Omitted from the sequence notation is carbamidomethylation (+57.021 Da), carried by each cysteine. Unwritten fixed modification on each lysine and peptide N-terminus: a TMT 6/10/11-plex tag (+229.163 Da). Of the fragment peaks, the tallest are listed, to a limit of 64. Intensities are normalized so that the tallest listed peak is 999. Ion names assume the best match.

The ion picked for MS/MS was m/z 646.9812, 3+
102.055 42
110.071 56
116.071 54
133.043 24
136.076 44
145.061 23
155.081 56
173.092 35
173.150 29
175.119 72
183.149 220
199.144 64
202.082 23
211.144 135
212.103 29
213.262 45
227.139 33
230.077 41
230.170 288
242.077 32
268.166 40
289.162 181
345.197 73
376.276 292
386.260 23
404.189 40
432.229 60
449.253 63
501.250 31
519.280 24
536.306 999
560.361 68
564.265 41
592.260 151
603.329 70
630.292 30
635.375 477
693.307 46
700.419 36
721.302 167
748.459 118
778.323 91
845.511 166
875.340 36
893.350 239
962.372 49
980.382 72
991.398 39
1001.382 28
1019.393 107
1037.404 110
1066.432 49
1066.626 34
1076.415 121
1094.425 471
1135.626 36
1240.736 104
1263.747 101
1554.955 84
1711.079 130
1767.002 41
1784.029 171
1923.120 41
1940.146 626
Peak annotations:
m/z 133.043: Imm-C(cam)
m/z 145.061: int(SG)
m/z 155.081: int(GP)
m/z 183.149: int(PL-CO)
m/z 202.082: int(SGG)
m/z 211.144: int(PL)
m/z 212.103: int(GGP)
m/z 230.170: tag ion
m/z 268.166: int(GPL)
m/z 345.197: b_1
m/z 376.276: y_1
m/z 432.229: b_2
m/z 519.280: y_2-NH3
m/z 536.306: y_2
m/z 564.265: a_3
m/z 592.260: b_3
m/z 635.375: y_3
m/z 693.307: a_4
m/z 721.302: b_4
m/z 748.459: y_4
m/z 778.323: b_5
m/z 845.511: y_5
m/z 875.340: b_6-H2O
m/z 893.350: b_6
m/z 962.372: b_7-H2O
m/z 980.382: b_7
m/z 1019.393: b_8-H2O
m/z 1037.404: b_8
m/z 1066.432: a_9
m/z 1076.415: b_9-H2O
m/z 1094.425: b_9
Plausible peptides:
* DSCQ(deam)GDSGGPLVCK - 0.99
Molecular formula: C73[13C]8H133N19[15N]2O29S2
Error: -0.6 ppm
Share of listed intensity explained: 65%
Order not shown by the fragments: none

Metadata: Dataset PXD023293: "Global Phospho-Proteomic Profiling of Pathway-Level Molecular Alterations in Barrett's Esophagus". Organism of origin: Homo sapiens. Sample details: material: esophageal biopsy; multiplexed: Barrett's esophagus, paired adjacent normal and non-Barrett's control biopsies. Peptides were produced with trypsin as the protease. Acquired on Q Exactive HF-X. Fragment m/z values are singly charged equivalents where a charge could be assigned, and as recorded otherwise.